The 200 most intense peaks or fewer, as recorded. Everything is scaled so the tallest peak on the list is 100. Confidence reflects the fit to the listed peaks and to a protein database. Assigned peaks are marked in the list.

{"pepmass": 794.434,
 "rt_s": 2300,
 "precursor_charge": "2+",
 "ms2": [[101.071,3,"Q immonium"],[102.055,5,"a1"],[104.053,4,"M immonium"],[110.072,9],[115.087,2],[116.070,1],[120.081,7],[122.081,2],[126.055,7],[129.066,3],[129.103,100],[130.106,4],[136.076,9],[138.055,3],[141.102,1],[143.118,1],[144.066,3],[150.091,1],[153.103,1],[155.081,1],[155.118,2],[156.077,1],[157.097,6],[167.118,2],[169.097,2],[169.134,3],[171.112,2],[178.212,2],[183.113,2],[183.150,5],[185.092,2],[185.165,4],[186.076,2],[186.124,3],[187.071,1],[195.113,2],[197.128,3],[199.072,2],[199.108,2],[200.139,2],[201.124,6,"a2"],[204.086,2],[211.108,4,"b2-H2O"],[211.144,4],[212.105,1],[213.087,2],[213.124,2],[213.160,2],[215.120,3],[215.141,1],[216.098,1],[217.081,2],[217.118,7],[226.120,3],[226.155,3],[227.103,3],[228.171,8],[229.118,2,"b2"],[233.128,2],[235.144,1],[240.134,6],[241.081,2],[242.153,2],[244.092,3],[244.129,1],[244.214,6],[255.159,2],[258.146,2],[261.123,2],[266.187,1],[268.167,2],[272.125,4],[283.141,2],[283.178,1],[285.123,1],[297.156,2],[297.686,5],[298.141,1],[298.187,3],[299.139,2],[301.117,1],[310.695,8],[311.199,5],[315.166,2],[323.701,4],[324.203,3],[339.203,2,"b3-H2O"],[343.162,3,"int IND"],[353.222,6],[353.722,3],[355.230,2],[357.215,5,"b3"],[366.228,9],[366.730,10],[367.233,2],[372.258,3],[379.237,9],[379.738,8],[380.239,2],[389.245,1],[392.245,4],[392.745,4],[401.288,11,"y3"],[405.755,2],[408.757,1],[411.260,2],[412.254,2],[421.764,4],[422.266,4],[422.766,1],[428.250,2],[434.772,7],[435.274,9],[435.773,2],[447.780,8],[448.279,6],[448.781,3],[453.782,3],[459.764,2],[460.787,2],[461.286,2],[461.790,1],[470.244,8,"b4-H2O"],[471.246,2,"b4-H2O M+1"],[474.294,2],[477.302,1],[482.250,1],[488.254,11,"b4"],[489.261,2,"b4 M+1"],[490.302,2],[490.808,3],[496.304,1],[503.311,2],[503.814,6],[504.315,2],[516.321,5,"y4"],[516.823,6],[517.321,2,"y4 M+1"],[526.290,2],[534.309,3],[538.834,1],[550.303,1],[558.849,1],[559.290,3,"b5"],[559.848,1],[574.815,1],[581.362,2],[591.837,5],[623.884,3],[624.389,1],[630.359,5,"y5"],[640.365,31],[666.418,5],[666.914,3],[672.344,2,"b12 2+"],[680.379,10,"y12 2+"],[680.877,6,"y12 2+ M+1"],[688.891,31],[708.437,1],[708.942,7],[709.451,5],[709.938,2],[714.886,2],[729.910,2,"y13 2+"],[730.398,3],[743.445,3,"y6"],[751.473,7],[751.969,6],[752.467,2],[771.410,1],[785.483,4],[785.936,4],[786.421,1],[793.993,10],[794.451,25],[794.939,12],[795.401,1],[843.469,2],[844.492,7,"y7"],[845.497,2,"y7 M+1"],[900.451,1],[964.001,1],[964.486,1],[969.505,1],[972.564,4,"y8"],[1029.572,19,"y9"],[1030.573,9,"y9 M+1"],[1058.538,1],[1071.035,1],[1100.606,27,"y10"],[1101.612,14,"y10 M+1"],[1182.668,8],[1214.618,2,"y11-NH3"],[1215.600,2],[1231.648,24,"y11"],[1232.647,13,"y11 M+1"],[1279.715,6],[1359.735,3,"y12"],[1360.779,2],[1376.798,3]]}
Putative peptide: [Acetyl]-SVKMAGQTINDRLL (very high)
PTMs: acetylation on the N-terminus
Formula: C67H118N20O22S
Protein match: Phosphatidylinositol-binding clathrin assembly protein LAP (LOC103516095, A0A1S3DCN5)
Species: Diaphorina citri
Neutral mass: 1586.853 Da
Residues the ladder does not order: none

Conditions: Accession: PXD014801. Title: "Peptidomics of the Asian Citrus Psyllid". The analysed material came from Diaphorina citri. Keep in mind that nobody digested this sample with a protease before measuring it. Data acquired on Orbitrap Fusion Lumos.